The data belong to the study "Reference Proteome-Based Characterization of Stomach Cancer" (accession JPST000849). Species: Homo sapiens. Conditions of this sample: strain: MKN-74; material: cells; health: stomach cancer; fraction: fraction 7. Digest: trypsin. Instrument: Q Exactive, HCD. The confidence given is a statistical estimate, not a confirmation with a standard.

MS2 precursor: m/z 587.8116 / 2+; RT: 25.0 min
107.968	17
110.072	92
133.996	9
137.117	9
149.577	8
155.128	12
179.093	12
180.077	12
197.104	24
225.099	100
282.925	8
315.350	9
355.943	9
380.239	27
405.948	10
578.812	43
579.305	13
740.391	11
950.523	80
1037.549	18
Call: HSPLHFRPPS [very likely, 90%]
Precursor mass error: +3.7 ppm
Intensity explained: 73%
Backbone bonds with an ion: 3 of 9
Protein: Isoform 3 of Ribonuclease P protein subunit p21 (RPP21, Q9H633-3)
Protein positions: 135-144
What each peak is:
110.072: immonium H
197.104: a2
225.099: b2
578.812: parent-H2O++
579.305: parent-NH3++
740.391: y6
950.523: y8
1037.549: y9